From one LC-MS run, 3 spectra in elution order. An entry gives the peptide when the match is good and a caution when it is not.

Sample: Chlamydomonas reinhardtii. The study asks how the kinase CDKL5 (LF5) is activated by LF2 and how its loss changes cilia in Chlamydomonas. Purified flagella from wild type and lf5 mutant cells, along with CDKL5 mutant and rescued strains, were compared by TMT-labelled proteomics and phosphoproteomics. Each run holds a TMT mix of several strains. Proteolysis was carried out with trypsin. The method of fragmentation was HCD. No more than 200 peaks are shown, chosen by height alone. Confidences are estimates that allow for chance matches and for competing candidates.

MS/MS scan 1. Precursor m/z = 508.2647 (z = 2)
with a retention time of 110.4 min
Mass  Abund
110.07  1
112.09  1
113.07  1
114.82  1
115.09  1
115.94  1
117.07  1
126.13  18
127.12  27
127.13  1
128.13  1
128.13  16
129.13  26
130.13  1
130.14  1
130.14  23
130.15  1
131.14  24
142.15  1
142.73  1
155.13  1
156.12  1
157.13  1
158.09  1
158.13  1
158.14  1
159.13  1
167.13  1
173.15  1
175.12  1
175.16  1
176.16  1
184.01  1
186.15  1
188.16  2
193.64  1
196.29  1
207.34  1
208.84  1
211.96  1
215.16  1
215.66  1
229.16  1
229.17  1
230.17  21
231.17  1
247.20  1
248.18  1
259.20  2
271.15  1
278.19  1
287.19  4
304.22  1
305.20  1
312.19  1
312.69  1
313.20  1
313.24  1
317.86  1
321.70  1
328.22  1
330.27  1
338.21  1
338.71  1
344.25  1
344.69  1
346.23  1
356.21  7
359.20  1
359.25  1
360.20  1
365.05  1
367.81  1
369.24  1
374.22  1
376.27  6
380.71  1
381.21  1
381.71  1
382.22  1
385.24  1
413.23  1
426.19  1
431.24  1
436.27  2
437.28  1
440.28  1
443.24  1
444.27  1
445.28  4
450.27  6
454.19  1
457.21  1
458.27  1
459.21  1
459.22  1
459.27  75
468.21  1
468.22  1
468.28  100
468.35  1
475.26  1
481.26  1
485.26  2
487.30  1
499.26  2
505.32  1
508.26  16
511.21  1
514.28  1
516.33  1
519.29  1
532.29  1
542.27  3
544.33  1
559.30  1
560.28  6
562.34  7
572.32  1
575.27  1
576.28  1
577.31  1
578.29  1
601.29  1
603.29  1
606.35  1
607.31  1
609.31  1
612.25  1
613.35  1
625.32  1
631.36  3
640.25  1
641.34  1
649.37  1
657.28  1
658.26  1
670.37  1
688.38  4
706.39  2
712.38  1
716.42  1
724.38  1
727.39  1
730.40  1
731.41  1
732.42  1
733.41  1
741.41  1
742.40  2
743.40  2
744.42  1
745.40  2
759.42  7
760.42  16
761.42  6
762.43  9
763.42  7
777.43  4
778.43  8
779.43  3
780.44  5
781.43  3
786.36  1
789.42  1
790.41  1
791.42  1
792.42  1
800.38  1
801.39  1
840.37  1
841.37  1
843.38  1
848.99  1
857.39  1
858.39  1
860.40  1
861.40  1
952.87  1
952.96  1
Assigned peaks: none made
Rank 1: no reliable match
Measured neutral mass: 1014.515 Da

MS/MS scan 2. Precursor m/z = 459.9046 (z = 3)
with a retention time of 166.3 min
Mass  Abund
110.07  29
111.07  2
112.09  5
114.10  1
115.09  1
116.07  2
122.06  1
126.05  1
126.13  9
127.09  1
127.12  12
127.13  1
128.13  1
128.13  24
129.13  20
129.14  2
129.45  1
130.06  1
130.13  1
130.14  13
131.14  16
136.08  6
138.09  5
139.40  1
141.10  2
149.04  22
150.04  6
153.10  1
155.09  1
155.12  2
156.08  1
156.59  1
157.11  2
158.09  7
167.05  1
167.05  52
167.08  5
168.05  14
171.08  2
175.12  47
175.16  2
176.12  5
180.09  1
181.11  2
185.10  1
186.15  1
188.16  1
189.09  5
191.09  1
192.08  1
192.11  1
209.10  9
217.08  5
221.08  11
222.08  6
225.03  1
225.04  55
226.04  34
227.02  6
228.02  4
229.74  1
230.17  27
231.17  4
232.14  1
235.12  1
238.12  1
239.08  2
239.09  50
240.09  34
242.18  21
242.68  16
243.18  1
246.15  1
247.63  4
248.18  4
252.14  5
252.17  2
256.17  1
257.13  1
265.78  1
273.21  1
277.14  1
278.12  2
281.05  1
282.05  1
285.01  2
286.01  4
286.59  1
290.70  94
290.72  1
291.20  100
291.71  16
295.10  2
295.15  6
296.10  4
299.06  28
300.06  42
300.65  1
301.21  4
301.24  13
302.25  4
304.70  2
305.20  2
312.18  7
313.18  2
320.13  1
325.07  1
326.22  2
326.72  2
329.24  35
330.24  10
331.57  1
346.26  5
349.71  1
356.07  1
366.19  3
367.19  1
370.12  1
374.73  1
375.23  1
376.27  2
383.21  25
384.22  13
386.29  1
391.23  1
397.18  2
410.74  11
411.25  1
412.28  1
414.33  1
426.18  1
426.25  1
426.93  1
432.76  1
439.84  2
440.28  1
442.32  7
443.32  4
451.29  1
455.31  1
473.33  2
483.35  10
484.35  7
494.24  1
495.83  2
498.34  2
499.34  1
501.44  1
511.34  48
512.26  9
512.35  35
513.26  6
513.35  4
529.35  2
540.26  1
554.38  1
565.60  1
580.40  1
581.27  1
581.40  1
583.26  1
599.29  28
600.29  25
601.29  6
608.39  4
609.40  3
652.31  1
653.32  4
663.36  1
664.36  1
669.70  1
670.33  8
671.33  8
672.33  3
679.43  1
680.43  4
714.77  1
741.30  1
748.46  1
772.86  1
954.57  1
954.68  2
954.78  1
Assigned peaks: none made
Rank 1: no reliable match
Measured neutral mass: 1376.692 Da

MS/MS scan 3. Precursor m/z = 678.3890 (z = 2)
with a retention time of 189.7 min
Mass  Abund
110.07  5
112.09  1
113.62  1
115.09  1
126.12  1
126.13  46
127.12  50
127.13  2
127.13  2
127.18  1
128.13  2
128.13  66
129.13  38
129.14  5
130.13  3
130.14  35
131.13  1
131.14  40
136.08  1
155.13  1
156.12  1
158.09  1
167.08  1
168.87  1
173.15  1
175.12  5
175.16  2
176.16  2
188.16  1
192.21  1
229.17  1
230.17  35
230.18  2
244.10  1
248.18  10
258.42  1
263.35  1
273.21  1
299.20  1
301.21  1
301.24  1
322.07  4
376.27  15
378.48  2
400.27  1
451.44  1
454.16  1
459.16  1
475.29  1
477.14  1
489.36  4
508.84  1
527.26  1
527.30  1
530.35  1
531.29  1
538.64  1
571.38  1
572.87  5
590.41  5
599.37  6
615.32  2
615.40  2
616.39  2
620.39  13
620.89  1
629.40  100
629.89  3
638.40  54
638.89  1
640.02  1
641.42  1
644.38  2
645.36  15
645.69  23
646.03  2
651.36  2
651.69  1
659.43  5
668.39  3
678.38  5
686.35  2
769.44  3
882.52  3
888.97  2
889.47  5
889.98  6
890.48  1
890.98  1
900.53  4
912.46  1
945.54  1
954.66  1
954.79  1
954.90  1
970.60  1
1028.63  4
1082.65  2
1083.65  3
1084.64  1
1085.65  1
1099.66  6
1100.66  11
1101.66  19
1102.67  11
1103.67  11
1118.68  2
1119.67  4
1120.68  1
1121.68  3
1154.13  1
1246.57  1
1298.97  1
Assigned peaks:
- y1+ +K[TMT6plex], 376.27
- y2+ +L, 489.36
- y3+ +T, 590.41
- b3+ +[Acetyl]-AQK[TMT6plex], 599.37
- y4-H3PO4+, 659.43
- y5-H3PO4++, 508.84
- y6-H3PO4++, 572.87
- b4-H3PO4+, 668.39
- b5-H3PO4+, 769.44
- b6-H3PO4+, 882.52
- a3+, 571.38
- prec-H3PO4++, 629.40
- cleaved tag, 230.17
- reporter ion, 126.12
- reporter ion, 126.13
- reporter ion, 127.12
- reporter ion, 127.13
- reporter ion, 127.13
- reporter ion, 128.13
- reporter ion, 128.13
- reporter ion, 129.13
- reporter ion, 129.14
- reporter ion, 130.13
- reporter ion, 130.14
- reporter ion, 131.13
- reporter ion, 131.14
Rank 1: [Acetyl]-AQK[TMT6plex]S[Phospho]TLK[TMT6plex]
Reliability: probable, 90%
Runners-up: n/a
PTMs: acetylation on the N-terminus, a TMT 6/10/11-plex tag on K3, phosphorylation on S4 and a TMT 6/10/11-plex tag on K7
Calculated monoisotopic mass: 1354.7627 Da
Mass error: +0.5 ppm
Share of listed intensity explained: 61%
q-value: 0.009
Measured neutral mass: 1354.763 Da